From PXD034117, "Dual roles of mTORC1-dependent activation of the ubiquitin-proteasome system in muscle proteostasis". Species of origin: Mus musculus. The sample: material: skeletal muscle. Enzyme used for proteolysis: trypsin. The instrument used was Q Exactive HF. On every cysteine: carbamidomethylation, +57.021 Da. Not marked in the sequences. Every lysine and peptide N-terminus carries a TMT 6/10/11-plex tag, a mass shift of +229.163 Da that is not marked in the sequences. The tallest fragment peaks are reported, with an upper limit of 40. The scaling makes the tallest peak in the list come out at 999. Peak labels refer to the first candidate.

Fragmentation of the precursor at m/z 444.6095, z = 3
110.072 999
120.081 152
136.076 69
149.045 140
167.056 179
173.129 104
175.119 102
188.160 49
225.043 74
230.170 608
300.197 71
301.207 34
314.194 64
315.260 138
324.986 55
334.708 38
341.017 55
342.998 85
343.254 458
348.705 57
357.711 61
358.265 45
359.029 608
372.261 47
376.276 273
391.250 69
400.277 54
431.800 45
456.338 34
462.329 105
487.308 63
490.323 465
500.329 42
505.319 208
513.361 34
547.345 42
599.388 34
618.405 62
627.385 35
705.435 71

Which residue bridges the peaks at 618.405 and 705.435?
The observed gap, 87.030, agrees with the residue mass of serine (S), 87.032.

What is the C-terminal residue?
The residue is lysine (K).

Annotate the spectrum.
110.07 [immonium H] | 120.08 [immonium F] | 230.17 [intact tag] | 314.19 [b3++] | 315.26 [a1+] | 343.25 [b1+] | 348.71 [b4-H2O++] | 357.71 [b4++] | 358.27 [y1-H2O+] | 376.28 [y1+] | 462.33 [a2+] | 487.31 [y2-H2O+] | 490.32 [b2+] | 505.32 [y2+] | 599.39 [a3+] | 618.41 [y3+] | 627.39 [b3+] | 705.44 [y4+]

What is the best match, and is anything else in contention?
LFHSLEK (confidence 99%)

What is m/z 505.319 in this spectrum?
The ion y2+ accounts for m/z 505.319: the last 2 residues (EK), charge 1+.